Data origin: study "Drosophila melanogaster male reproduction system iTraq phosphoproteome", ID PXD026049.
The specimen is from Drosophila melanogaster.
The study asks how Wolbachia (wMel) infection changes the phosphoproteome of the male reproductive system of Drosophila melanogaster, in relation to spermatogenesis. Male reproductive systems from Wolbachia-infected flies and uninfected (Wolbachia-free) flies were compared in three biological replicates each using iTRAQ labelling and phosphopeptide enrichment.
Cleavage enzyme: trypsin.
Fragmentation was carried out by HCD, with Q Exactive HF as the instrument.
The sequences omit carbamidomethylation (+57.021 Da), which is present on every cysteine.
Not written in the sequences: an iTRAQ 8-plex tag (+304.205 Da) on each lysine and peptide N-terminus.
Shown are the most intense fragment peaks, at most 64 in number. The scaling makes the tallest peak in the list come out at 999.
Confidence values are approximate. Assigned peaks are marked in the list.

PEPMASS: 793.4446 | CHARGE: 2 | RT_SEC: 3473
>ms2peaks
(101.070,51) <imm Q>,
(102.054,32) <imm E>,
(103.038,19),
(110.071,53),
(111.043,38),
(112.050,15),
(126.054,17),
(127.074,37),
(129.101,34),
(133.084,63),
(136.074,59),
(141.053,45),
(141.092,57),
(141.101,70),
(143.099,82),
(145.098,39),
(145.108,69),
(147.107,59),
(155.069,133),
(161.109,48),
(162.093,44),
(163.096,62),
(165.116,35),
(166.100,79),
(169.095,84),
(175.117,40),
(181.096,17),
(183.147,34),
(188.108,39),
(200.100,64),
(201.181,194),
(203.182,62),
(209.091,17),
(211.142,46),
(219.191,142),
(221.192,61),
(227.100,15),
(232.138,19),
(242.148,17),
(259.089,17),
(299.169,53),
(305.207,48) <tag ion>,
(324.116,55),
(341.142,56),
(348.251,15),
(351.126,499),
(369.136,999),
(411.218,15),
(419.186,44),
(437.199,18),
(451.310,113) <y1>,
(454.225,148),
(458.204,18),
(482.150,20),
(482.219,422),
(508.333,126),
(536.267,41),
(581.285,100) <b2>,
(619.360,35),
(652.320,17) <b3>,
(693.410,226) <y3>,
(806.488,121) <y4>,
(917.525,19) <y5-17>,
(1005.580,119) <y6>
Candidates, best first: {"M(ox)EAQLNQK": "90%"}
PTMs: oxidation on M1
Formula: C53[13C]14H116N18[15N]2O21S
Calculated monoisotopic mass: 1584.8755 Da
Bonds covered: 5 of 7
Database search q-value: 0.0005
Protein: RING finger protein narya (narya, Q9VWI4)
Residues the ladder does not order: M1-E2, N6-Q7